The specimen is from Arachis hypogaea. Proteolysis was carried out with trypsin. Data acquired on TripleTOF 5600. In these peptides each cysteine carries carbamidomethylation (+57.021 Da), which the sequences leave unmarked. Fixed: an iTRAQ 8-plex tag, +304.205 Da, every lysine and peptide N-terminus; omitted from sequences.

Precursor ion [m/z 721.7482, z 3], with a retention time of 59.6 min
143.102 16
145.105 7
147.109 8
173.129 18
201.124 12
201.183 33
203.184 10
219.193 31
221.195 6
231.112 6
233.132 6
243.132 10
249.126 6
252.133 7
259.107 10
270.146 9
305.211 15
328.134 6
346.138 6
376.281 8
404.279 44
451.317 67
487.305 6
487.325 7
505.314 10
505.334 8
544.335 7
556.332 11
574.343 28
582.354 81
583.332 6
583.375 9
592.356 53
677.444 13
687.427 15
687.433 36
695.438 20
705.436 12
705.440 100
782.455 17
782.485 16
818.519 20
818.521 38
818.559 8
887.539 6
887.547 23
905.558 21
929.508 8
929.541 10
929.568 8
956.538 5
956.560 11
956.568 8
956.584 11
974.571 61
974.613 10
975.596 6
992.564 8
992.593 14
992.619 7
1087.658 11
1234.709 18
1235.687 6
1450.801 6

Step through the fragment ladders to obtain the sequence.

The precursor has m/z 721.7482 and charge 3+, which gives a neutral mass of 2162.223 Da.

y ladder as read from the C-terminus, with water plus a proton (19.018) as the base:
y1 451.317: +432.299 = K(+304.21)
y2 582.354: +131.037 = M
y3 695.438: +113.084 = L/I
y4 782.485: +87.047 = S
y5 929.541: +147.056 = F
Step from the final y ion to the whole peptide (MH+): 1233.69 = an unassigned stretch

b ladder, starting at 1.007 for a proton, read from the N-terminus:
b1 404.279: +403.272 = V with the terminal +304.21
b2 505.334: +101.055 = T
b3 592.356: +87.022 = S
b4 705.440: +113.084 = L/I
b5 818.521: +113.081 = L/I
b6 905.558: +87.037 = S
b7 992.593: +87.035 = S
b9 1234.709: +242.116 = maybe E + L/I, or N + Q; order not shown

Reading, N- to C-terminus: VTSLLSS(242.116 Da)FSLMK (unresolved stretches are given as masses). Each L may be isoleucine.

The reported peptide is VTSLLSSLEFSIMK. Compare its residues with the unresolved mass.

Gap 242.116 -> LE (242.127)
Calculated mass 2162.248 Da; observed 2162.223 Da.

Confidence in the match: secure
Fragment matches:
ion	m/z
y1	451.317
y2	582.354
y3	695.438
y4	782.485
y5	929.541
b1	404.279
b2	505.334
b3	592.356
b4	705.440
b5	818.521
b6	905.558
b7	992.593
b9	1234.709
b2-H2O	487.325
b3-H2O	574.343
b4-H2O	687.433
b6-H2O	887.547
b7-H2O	974.571
b8-H2O	1087.658
b11-H2O	1450.801
a1	376.281
a4	677.444
SL-CO internal	173.129
SL internal	201.124
LE internal	243.132
cleaved tag	305.211